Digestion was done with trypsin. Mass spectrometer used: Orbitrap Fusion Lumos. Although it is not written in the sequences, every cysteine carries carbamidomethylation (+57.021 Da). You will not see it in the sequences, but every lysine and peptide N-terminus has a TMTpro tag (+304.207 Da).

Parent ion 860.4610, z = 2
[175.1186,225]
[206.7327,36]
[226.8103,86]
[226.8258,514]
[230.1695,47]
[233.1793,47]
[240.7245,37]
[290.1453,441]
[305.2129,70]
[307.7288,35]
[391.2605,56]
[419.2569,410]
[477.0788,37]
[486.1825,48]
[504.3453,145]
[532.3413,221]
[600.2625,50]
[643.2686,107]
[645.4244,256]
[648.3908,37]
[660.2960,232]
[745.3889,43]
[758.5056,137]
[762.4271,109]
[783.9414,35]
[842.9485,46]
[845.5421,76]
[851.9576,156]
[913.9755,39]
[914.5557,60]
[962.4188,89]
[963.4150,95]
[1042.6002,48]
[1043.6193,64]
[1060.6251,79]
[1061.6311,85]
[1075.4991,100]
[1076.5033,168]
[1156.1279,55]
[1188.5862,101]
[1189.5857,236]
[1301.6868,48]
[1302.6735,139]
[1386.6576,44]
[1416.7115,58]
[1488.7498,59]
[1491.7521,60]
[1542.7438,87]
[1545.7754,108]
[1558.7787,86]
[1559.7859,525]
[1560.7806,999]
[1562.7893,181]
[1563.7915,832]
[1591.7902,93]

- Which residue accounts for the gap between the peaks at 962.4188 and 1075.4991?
  Taking the difference yields 113.0803, in agreement with leucine or isoleucine (L/I), residue mass 113.0841.

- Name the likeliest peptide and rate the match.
  NIILSSQPGTDDR
Confidence in the match: 99%

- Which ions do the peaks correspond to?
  {"y1": 175.12, "y2": 290.15, "y6": 660.30, "y9": 962.42, "y10": 1075.50, "y11": 1188.59, "b1": 419.26, "b2": 532.34, "b3": 645.42, "b4": 758.51, "b5": 845.54, "b7": 1060.63, "y6-NH3": 643.27, "b6-H2O": 914.56, "a1": 391.26, "a2": 504.35, "precursor-NH3++": 851.96, "int. PGTDD": 486.18, "cleaved tag": 305.21, "y9 M+1": 963.42, "b7 M+1": 1061.63}

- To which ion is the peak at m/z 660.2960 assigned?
  m/z 660.2960 is y6: the last 6 residues (PGTDDR), charge 1+.

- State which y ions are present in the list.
  y1, y2, y6, y9, y10 and y11.

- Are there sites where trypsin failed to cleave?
  None.

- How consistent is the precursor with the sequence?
  Referenced to the computed m/z of 860.4635, the error is -2.9 ppm.